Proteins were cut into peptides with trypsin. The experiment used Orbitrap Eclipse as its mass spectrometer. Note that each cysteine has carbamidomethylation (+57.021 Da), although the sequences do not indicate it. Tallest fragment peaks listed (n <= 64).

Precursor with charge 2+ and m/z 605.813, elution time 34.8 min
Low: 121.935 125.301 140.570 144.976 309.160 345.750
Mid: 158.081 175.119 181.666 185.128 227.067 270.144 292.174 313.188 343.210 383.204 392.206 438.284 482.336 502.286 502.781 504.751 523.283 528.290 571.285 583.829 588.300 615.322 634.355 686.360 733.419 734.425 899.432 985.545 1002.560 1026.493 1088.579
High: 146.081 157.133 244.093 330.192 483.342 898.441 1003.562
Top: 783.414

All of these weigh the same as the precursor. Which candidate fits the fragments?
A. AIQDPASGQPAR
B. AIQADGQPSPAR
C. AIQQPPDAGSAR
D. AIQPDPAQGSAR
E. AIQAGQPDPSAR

The answer is AIQDPASGQPAR, option A. Matches among the b and y ions: 11 for A, 6 for B, 5 for C, 6 for D and 5 for E.

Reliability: confident
Matched peaks:
m/z 157.13: a2
m/z 175.12: y1
m/z 185.13: b2
m/z 244.09: int(QD)
m/z 313.19: b3
m/z 343.21: y3
m/z 383.20: y8-H2O++
m/z 392.21: y8++
m/z 504.75: y10-H2O++
m/z 528.29: y5
m/z 615.32: y6
m/z 686.36: y7
m/z 783.41: y8
m/z 898.44: y9
m/z 1026.49: y10